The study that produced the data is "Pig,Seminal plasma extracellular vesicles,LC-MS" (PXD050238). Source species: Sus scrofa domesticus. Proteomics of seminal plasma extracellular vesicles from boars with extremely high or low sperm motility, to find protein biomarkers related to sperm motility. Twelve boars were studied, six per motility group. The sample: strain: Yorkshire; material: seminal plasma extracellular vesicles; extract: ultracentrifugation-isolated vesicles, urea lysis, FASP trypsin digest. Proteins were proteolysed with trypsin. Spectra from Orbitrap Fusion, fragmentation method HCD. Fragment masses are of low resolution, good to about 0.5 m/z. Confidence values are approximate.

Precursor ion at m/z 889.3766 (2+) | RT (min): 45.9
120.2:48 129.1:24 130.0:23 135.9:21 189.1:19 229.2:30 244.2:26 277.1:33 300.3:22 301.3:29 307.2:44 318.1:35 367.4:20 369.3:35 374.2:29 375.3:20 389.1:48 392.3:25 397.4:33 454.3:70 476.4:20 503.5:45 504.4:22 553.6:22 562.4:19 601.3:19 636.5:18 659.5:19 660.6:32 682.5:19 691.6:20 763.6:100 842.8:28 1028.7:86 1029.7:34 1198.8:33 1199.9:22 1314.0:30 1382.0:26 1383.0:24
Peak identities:
307.2 y2
454.3 y3
553.6 y4
682.5 y5
842.8 y6
1028.7 y8
1198.8 y10
1314.0 y11
189.1 b2
562.4 b5-H2O
120.2 F immonium
1029.7 y8 13C
1199.9 y10 13C
Matches:
* TSFEDGIGEC[Carbamidomethyl]EVFC[Carbamidomethyl]K - 99%
Mods: carbamidomethylation on C10 and carbamidomethylation on C14; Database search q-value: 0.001